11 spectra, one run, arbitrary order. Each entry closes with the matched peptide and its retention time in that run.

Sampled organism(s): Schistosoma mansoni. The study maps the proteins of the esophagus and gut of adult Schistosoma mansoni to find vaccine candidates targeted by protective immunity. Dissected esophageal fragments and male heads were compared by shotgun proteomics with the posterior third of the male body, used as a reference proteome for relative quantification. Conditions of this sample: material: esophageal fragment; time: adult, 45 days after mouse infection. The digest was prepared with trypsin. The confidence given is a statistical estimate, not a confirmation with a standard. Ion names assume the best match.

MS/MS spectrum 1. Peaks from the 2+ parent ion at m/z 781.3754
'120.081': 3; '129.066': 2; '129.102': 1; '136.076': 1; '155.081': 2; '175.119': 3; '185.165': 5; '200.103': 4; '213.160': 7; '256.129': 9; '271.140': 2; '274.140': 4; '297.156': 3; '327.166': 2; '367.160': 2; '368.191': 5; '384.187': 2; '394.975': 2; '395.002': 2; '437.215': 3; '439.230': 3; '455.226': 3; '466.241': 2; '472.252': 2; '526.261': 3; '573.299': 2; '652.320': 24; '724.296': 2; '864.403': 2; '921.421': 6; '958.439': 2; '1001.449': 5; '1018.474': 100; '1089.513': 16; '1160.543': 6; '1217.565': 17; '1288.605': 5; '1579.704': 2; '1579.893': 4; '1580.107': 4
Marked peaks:
mz,ion
175.12,y1
466.24,y4
652.32,y5
864.40,y7
921.42,y8
1018.47,y9
1089.51,y10
1160.54,y11
1217.57,y12
1288.61,y13
274.14,b3
1001.45,y9-NH3
256.13,b3-H2O
327.17,b4-H2O
384.19,b5-H2O
455.23,b6-H2O
526.26,b7-H2O
129.07,internal-AG
155.08,internal-PG
200.10,internal-AGA
271.14,internal-AGAA
297.16,internal-GAAP
367.16,internal-PGPD
136.08,Y immonium
Peptide matches:
  SSVAGAAPGPDWAYGR [99%]
Elution time: 45.8 minutes

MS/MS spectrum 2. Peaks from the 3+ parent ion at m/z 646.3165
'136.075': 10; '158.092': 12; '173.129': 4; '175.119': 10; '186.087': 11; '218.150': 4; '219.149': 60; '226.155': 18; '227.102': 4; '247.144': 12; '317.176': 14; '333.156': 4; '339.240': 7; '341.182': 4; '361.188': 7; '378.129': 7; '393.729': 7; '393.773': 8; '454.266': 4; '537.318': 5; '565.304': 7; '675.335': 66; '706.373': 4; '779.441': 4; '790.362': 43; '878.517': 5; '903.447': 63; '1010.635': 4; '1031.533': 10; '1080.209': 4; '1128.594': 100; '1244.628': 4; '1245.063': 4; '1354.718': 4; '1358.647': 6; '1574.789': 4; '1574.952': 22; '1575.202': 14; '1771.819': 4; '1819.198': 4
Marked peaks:
mz,ion
175.12,y1
675.34,y5
790.36,y6
903.45,y7
1031.53,y8
1128.59,y9
1358.65,y11
247.14,b2
361.19,b3
158.09,y1-NH3
219.15,a2
186.09,internal-NA
226.16,internal-PK
333.16,internal-NAF
339.24,internal-PKI
341.18,internal-DPK
378.13,internal-FDD
454.27,internal-DPKI
Peptide matches:
  FVNAFDDPKIDGWWAR [99%]
Elution time: 65.5 minutes

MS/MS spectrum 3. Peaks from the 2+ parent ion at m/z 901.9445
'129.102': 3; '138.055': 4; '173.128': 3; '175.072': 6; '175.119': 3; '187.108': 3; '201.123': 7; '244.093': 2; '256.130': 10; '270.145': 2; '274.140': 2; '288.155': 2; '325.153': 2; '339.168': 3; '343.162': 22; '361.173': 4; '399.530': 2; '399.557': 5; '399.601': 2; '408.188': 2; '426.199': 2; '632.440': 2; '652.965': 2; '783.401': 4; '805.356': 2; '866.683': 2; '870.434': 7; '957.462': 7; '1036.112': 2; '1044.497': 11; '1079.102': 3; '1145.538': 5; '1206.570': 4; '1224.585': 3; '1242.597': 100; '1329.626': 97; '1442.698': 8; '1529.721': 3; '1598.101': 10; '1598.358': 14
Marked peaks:
mz,ion
175.12,y1
783.40,y7
870.43,y8
957.46,y9
1044.50,y10
1145.54,y11
1242.60,y12
1329.63,y13
1442.70,y14
175.07,b2
274.14,b3
361.17,b4
1224.59,y12-H2O
256.13,b3-H2O
343.16,b4-H2O
173.13,internal-SI-CO
187.11,internal-SV
201.12,internal-SI
270.15,internal-SIS-H2O
288.16,internal-SIS
Peptide matches:
  SSVSISPTSSSSSFTVSR [99%]
Elution time: 42.9 minutes

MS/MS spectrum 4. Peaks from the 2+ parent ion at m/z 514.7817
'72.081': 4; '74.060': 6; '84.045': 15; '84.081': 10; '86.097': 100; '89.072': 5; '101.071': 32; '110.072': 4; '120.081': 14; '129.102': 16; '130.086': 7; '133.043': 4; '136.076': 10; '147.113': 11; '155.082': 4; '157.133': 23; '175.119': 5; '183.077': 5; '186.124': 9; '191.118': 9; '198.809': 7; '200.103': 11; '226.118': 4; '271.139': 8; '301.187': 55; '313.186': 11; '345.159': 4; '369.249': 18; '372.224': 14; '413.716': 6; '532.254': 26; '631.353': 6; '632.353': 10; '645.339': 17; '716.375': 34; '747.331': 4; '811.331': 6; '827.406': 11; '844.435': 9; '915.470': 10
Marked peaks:
mz,ion
147.11,y1
301.19,y3
372.22,y4
532.25,y5
645.34,y6
716.38,y7
844.44,y8
915.47,y9
313.19,b3
129.10,y1-H2O
130.09,y1-NH3
186.12,y2-H2O
827.41,y8-NH3
157.13,a2
155.08,internal-PG
200.10,internal-AQ
226.12,internal-APG
271.14,internal-AQA
345.16,internal-AIC[Carbamidomethyl]
84.05,Q-NH3 immonium
84.08,K-NH3 immonium
86.10,L/I immonium
101.07,Q immonium
133.04,C(cam) immonium
Peptide matches:
  IAQAIC[Carbamidomethyl]APGK [99%]
Elution time: 28.0 minutes

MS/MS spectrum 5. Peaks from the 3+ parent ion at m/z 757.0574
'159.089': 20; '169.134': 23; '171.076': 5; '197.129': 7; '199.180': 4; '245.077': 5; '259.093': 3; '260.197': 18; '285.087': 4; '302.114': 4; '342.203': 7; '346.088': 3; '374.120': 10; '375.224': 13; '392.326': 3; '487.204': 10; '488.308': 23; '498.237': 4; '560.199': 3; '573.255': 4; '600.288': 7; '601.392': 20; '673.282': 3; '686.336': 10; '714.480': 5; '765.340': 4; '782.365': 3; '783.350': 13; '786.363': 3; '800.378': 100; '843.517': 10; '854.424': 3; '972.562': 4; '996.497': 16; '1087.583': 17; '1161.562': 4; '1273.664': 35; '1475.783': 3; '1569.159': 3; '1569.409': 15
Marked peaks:
mz,ion
260.20,y2
375.22,y3
488.31,y4
601.39,y5
714.48,y6
843.52,y7
972.56,y8
1087.58,y9
1273.66,y10
573.26,b5
686.34,b6
800.38,b7
996.50,b9
782.37,b7-H2O
783.35,b7-NH3
169.13,internal-PV-CO
197.13,internal-PV
245.08,internal-DE
259.09,internal-EE
302.11,internal-WD
342.20,internal-IID
346.09,internal-DDD
374.12,internal-DEE
487.20,internal-DEEI
498.24,internal-PVWD
560.20,internal-WDEE
159.09,W immonium
Peptide matches:
  VKDDDLNPVWDEEIIIDLK [99%]
Elution time: 70.7 minutes

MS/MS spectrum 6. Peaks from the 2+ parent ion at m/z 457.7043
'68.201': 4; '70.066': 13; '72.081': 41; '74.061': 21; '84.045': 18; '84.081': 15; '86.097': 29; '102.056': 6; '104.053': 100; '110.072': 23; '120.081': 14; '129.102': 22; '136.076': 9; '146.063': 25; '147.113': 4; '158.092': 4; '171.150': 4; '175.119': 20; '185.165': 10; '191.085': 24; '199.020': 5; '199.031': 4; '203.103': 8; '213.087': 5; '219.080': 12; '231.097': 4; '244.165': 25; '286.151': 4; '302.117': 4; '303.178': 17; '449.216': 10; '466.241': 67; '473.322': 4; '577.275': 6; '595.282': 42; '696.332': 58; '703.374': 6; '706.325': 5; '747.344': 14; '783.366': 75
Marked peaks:
mz,ion
175.12,y1
303.18,y3
466.24,y4
595.28,y5
696.33,y6
783.37,y7
219.08,b2
158.09,y1-NH3
286.15,y3-NH3
449.22,y4-NH3
577.28,y5-H2O
302.12,b3-H2O
191.09,a2
203.10,internal-TE-CO
213.09,internal-TE-H2O
231.10,internal-TE
74.06,T immonium
84.05,E-H2O immonium
102.06,E immonium
104.05,M immonium
136.08,Y immonium
Peptide matches:
  MSTEYGAR [99%]
Elution time: 21.4 minutes

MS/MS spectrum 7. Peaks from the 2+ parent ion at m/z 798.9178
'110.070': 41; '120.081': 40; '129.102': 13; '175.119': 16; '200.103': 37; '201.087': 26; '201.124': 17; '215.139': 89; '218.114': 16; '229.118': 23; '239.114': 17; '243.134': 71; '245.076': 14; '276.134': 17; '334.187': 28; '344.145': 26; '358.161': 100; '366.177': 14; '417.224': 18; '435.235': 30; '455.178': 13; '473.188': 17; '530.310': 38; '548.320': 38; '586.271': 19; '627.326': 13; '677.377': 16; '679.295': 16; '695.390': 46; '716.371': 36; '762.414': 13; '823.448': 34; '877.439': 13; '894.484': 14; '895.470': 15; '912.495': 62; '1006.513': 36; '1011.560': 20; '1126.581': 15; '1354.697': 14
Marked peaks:
mz,ion
218.11,y2
716.37,y6
912.50,y8
1011.56,y9
1126.58,y10
1354.70,y12
243.13,b2
358.16,b3
586.27,b5
200.10,y2-H2O
201.09,y2-NH3
894.48,y8-H2O
895.47,y8-NH3
215.14,a2
201.12,internal-DL-CO
229.12,internal-DL
239.11,internal-HT
245.08,internal-ED
276.13,internal-FQ
334.19,internal-PVH
344.15,internal-DLD
435.24,internal-PVHT
473.19,internal-EDLD
548.32,internal-PVHTL
695.39,internal-PVHTLF
110.07,H immonium
120.08,F immonium
Peptide matches:
  IEDLDVPVHTLFQA [99%]
Elution time: 67.0 minutes

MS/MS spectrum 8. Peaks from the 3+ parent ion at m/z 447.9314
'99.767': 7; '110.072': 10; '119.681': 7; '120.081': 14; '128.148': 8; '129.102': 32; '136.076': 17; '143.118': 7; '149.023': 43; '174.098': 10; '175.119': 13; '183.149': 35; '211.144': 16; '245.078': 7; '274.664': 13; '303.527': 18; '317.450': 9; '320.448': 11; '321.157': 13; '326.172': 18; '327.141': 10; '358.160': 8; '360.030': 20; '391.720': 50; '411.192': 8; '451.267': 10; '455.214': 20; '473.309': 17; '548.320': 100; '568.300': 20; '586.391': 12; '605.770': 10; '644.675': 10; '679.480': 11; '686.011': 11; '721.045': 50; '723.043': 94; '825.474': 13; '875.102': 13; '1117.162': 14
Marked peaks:
mz,ion
175.12,y1
451.27,y3
548.32,y4
274.66,y4²⁺
211.14,b2
568.30,b5
321.16,y2-NH3
183.15,a2
326.17,internal-PID
358.16,internal-IDE
455.21,internal-PIDE
136.08,Y immonium
Peptide matches:
  LPIDELIPIYR [99%]
Elution time: 71.1 minutes

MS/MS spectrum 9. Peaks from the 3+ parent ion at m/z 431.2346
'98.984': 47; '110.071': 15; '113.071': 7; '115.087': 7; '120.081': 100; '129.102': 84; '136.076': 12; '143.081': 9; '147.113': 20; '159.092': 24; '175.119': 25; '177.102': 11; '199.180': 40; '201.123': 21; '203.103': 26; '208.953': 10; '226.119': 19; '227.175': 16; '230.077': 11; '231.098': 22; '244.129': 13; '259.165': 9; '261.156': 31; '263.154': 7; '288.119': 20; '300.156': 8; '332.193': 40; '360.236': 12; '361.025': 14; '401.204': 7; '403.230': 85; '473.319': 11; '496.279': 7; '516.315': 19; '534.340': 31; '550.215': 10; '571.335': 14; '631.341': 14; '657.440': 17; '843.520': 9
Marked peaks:
mz,ion
147.11,y1
261.16,y2
332.19,y3
403.23,y4
516.32,y5
631.34,y6
227.18,b2
129.10,y1-H2O
244.13,y2-NH3
496.28,b5-H2O
199.18,a2
115.09,internal-AA-CO
143.08,internal-AA
203.10,internal-TE-CO
231.10,internal-TE
288.12,internal-TEG
300.16,internal-DIA
401.20,internal-ITEG
120.08,F immonium
Peptide matches:
  LITEGFDIAANK [99%]
Elution time: 50.8 minutes

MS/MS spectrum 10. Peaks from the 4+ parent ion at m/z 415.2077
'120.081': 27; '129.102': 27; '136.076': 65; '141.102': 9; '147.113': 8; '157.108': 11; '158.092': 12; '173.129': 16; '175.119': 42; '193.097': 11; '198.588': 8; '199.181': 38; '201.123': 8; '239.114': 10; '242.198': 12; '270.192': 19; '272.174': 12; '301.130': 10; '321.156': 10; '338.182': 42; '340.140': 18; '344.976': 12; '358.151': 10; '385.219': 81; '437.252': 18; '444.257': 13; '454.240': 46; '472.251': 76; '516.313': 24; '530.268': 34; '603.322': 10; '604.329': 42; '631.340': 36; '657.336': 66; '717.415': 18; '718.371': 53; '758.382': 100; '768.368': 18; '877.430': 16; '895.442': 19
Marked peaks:
mz,ion
175.12,y1
338.18,y2
437.25,y3
657.34,y5
758.38,y6
895.44,y7
270.19,b2
385.22,b3
472.25,b4
157.11,y1-H2O
158.09,y1-NH3
321.16,y2-NH3
877.43,y7-H2O
454.24,b4-H2O
242.20,a2
444.26,a4
239.11,internal-HT
301.13,internal-YH
358.15,internal-GYH
136.08,Y immonium
Peptide matches:
  RLDSAGYHTGYVYR [99%]
Elution time: 32.2 minutes

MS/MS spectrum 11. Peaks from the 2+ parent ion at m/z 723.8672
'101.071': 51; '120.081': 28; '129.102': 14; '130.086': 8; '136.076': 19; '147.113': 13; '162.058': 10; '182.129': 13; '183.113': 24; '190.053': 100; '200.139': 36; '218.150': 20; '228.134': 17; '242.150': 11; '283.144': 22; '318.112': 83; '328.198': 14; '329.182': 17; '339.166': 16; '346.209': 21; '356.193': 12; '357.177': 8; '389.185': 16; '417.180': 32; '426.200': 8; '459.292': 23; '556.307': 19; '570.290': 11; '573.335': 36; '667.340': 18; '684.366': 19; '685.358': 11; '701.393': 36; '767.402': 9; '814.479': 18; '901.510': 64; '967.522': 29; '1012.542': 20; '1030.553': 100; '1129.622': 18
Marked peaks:
mz,ion
147.11,y1
218.15,y2
346.21,y3
459.29,y4
573.34,y5
701.39,y6
814.48,y7
901.51,y8
1030.55,y9
1129.62,y10
190.05,b1
318.11,b2
417.18,b3
129.10,y1-H2O
130.09,y1-NH3
200.14,y2-H2O
328.20,y3-H2O
329.18,y3-NH3
556.31,y5-NH3
684.37,y6-NH3
1012.54,y9-H2O
162.06,a1
389.19,a3
228.13,internal-QV
242.15,internal-LQ
339.17,internal-QVE-H2O
356.19,internal-LQN
357.18,internal-QVE
101.07,Q immonium
Peptide matches:
  [Acetyl]-M[Oxidation]QVESLQNLQAK [99%]
Elution time: 49.2 minutes